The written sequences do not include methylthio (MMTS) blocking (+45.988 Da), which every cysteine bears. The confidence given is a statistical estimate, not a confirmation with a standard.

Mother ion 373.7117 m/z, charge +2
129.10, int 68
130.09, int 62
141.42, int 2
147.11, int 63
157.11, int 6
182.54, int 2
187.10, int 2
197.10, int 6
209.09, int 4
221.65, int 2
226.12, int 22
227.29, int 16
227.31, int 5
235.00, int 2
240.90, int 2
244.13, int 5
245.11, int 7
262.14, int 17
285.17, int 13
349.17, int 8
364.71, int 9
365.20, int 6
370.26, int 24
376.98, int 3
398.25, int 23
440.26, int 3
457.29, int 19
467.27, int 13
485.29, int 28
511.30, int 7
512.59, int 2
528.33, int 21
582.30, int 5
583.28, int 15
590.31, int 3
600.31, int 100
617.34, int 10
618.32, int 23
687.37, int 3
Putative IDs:
  RGALSDK, 99%
PTMs: none
Chemical formula: C30H55N11O11
Theoretical neutral mass: 745.4083 Da
Mass error: +0.8 ppm
Intensity explained: 78%
Cleavages seen: 5 of 6
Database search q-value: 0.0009
Fragment annotation:
129.10, int 68 y1-H2O
130.09, int 62 y1-NH3
141.42, int 2 n/a
147.11, int 63 y1
157.11, int 6 n/a
182.54, int 2 n/a
187.10, int 2 n/a
197.10, int 6 b2-NH3
209.09, int 4 n/a
221.65, int 2 n/a
226.12, int 22 n/a
227.29, int 16 n/a
227.31, int 5 n/a
235.00, int 2 n/a
240.90, int 2 n/a
244.13, int 5 y2-H2O
245.11, int 7 y2-NH3
262.14, int 17 y2
285.17, int 13 b3
349.17, int 8 y3
364.71, int 9 p-H2O 2+
365.20, int 6 p-NH3 2+
370.26, int 24 a4
376.98, int 3 n/a
398.25, int 23 b4
440.26, int 3 n/a
457.29, int 19 a5
467.27, int 13 b5-H2O
485.29, int 28 b5
511.30, int 7 n/a
512.59, int 2 n/a
528.33, int 21 n/a
582.30, int 5 b6-H2O
583.28, int 15 b6-NH3
590.31, int 3 y6
600.31, int 100 b6
617.34, int 10 n/a
618.32, int 23 n/a
687.37, int 3 n/a

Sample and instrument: Taxon: Arabidopsis thaliana. The sample: strain: Col-0; material: seedlings, 7-day-old; extract: streptavidin pull-down of biotinylated proteins, on-bead trypsin digest. Peptides were generated by digestion with trypsin. Instrument: Orbitrap Exploris 480, HCD.